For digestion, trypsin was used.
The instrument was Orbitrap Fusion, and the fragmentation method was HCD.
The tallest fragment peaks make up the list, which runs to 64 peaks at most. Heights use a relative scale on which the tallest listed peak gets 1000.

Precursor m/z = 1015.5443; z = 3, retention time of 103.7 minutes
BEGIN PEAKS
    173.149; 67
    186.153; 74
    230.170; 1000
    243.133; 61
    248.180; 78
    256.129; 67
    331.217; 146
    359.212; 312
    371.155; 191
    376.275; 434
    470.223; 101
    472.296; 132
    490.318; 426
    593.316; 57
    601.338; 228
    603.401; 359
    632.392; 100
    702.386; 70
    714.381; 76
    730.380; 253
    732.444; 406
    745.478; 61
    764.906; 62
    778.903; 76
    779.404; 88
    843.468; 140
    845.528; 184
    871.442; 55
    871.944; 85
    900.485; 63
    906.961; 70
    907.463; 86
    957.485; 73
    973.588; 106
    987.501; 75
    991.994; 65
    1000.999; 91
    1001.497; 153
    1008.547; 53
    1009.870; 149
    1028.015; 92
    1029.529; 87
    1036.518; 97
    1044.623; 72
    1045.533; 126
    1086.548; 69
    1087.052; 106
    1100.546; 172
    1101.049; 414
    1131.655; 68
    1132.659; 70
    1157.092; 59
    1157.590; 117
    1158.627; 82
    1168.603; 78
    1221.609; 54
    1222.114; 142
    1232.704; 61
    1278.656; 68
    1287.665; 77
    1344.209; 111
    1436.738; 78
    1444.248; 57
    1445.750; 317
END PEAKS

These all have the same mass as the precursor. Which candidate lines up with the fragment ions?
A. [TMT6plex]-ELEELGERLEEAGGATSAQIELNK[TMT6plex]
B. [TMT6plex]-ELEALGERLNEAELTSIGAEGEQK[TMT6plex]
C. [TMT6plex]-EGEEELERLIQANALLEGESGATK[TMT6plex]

A.

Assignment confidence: 0.99
Annotated peaks: intact tag = 230.170, int(LE) = 243.133, a1+ = 331.217, b1+ = 359.212, y1+ = 376.275, b2+ = 472.296, y2+ = 490.318, b8++ = 593.316, b3+ = 601.338, y3+ = 603.401, a4+ = 702.386, b10++ = 714.381, b4+ = 730.380, y4+ = 732.444, b11++ = 778.903, b11++ iso1 = 779.404, b5+ = 843.468, y5+ = 845.528, b14++ = 871.442, b14++ iso1 = 871.944, b6+ = 900.485, b15++ = 906.961, b15++ iso1 = 907.463, b16++ = 957.485, y6+ = 973.588, b17-H2O++ = 991.994, b17++ = 1000.999, b17++ iso1 = 1001.497, y17++ = 1008.547, p-NH3+++ = 1009.870, b18-NH3++ = 1028.015, b7+ = 1029.529, b18++ = 1036.518, y7+ = 1044.623, b19++ = 1100.546, b19++ iso1 = 1101.049, y8+ = 1131.655, y8+ iso1 = 1132.659, b20++ = 1157.092, b20++ iso1 = 1157.590, b8-NH3+ = 1168.603, b21++ = 1221.609, b21++ iso1 = 1222.114, y9+ = 1232.704, y22-NH3++ = 1278.656